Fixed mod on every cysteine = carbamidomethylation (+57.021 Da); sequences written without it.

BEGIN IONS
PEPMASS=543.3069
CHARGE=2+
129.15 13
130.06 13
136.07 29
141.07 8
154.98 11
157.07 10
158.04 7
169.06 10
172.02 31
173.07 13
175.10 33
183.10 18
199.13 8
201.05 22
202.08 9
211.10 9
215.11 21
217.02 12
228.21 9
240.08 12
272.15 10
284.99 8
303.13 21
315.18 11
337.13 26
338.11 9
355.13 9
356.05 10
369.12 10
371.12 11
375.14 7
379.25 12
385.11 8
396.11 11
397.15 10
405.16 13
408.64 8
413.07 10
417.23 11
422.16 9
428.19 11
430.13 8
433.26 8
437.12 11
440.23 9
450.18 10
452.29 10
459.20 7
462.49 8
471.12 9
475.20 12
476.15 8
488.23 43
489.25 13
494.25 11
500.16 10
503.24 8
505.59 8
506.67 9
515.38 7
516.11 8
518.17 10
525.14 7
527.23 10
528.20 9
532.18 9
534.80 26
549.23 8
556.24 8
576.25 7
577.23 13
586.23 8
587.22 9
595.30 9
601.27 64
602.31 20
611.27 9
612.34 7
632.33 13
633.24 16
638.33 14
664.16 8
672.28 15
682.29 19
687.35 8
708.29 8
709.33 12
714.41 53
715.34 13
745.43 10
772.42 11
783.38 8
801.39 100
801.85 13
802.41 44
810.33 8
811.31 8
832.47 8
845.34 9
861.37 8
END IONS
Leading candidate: GNISLLNQAR (confidence 99%)
Mods: none
Formula: C45H80N16O15
Precursor mass error: +0.3 ppm
Explained intensity: 30%
Bond coverage: 6 of 9
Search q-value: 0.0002
Precursor neutral mass: 1084.599 Da
Order not shown by the fragments: G1-N2, N7-A9
Labelled peaks: 175.10 -> y1 | 488.23 -> y4 | 601.27 -> y5 | 714.41 -> y6 | 801.39 -> y7 | 172.02 -> b2 | 284.99 -> b3 | 157.07 -> y1-H2O | 783.38 -> y7-H2O | 154.98 -> b2-NH3 | 355.13 -> b4-NH3 | 489.25 -> y4 13C | 602.31 -> y5 13C | 715.34 -> y6 13C

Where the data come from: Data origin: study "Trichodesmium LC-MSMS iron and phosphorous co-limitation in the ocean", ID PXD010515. Sample species: Trichodesmium erythraeum IMS101. Recorded for this sample: strain: IMS101. The protease used was trypsin. Run on Orbitrap Fusion. Fragment masses are of low resolution, good to about 0.5 m/z.